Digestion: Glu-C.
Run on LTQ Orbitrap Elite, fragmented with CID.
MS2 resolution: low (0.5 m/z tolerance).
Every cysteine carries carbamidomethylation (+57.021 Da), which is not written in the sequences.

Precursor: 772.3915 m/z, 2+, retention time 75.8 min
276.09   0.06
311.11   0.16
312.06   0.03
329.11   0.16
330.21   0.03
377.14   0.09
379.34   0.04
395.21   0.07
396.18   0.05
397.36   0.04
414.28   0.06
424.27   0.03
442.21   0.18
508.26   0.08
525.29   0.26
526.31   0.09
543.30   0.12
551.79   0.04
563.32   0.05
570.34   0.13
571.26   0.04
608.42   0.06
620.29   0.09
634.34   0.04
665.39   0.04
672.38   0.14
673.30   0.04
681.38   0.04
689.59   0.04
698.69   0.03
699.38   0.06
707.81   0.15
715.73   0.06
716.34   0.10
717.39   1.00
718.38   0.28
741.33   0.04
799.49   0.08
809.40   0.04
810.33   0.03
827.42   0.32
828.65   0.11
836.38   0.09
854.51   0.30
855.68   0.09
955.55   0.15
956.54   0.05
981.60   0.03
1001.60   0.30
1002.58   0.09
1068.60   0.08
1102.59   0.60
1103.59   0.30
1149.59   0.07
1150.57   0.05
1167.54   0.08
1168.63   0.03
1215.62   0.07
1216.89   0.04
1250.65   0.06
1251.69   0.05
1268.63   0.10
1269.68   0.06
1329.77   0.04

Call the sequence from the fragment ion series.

Since the precursor at m/z 772.3915 has charge 2+, its neutral mass is 1542.768 Da.

The y ions, taken from the C-terminus, build up from water plus a proton (19.018):
y2 276.09: +257.07 = a gap consistent with A + W, or C(+57.02) + P, or E + K/Q, or R + T
y3 377.14: +101.05 = T
y(n) 563.32: +186.18 = a gap consistent with W, or A + D, or E + G, or S + V
y(n) 620.29: +56.97 = G
y(n) 717.39: +97.10 = P
y(n) 854.51: +137.12 = H
y(n) 1001.60: +147.09 = F
y(n) 1102.59: +100.99 = T
y(n) 1215.62: +113.03 = L/I
y(n) 1329.77: +114.15 = N
From: last y ion; to: whole peptide (MH+); difference: 214.01 = a gap consistent with D + V, or L/I + T

For the b series, read from the N-terminus and start from a proton (1.007):
b(n) 329.11: +328.10 = an unread stretch
b(n) 442.21: +113.10 = L/I
b(n) 543.30: +101.09 = T
b(n) 827.42: +284.12 = a gap consistent with F + H, or H + M(+15.99), or K/Q + R
b(n) 981.60: +154.18 = a gap consistent with G + P
b(n) 1068.60: +87.00 = S
b(n) 1167.54: +98.94 = V
b(n) 1268.63: +101.09 = T
From the last b ion up to MH+ less water: 257.14 = a gap consistent with A + W, or C(+57.02) + P, or E + K/Q, or R + T

Reading, N- to C-terminus: <214.01>NLTFHPGSVT<257.07> (unresolved stretches are given as masses). Read L as L or I.

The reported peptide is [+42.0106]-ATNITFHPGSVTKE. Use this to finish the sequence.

214.01 = [+42.0106]-AT (calculated 214.095)
257.07 = KE (calculated 257.138)
Peptide mass: 1542.768 Da (calculated).

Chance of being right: 0.99
Annotation:
276.09  y2
377.14  y3
563.32  y5
620.29  y6
717.39  y7
854.51  y8
1001.60  y9
1102.59  y10
551.79  y10²⁺
1215.62  y11
608.42  y11²⁺
1329.77  y12
665.39  y12²⁺
716.34  y13²⁺
329.11  b3
442.21  b4
543.30  b5
827.42  b7
981.60  b9
1068.60  b10
1167.54  b11
1268.63  b12
699.38  y7-H2O
836.38  y8-H2O
311.11  b3-H2O
424.27  b4-H2O
525.29  b5-H2O
672.38  b6-H2O
809.40  b7-H2O
1149.59  b11-H2O
1250.65  b12-H2O
414.28  a4
718.38  y7 13C
855.68  y8 13C
1002.58  y9 13C
1103.59  y10 13C
1168.63  b11 13C
1269.68  b12 13C